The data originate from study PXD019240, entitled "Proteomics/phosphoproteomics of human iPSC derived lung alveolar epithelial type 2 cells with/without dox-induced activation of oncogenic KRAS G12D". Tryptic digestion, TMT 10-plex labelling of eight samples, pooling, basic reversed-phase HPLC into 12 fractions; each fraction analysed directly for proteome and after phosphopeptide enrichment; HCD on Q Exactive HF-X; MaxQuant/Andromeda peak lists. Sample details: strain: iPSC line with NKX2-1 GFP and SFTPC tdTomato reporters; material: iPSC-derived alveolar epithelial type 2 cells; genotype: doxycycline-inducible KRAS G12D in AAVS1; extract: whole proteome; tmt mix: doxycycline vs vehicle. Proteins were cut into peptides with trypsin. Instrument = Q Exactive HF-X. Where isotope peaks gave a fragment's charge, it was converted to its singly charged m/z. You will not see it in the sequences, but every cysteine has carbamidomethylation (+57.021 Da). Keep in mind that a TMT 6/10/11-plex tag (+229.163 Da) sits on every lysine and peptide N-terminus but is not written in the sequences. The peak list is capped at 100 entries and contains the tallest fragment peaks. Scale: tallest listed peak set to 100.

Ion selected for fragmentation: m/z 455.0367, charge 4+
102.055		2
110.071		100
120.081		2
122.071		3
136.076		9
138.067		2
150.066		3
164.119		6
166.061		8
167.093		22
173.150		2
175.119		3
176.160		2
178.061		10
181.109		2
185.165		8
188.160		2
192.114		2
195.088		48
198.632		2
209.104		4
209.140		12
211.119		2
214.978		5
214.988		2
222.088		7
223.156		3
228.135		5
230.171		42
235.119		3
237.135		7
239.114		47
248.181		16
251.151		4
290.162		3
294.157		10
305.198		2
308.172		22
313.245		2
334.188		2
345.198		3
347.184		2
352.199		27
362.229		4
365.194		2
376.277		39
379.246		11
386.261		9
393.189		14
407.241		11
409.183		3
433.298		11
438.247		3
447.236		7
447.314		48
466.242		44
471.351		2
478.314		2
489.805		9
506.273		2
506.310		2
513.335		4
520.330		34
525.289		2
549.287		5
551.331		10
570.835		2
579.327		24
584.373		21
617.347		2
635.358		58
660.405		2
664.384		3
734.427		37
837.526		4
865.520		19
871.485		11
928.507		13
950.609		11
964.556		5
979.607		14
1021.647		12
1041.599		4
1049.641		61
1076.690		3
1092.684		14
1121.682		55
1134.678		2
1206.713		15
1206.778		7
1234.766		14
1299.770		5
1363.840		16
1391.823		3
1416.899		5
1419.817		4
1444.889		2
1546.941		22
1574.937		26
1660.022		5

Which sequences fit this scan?
  DYKLAALHAK - 99%

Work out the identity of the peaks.
376.277 y1 | 447.314 y2 | 584.373 y3 | 345.198 b1 | 865.520 b3 | 489.805 b4 2+ | 1049.641 b5 | 837.526 a3 | 1021.647 a5 | 110.071 imm H | 136.076 imm Y | 230.171 tag ion

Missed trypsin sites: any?
Missed after K3; count 1.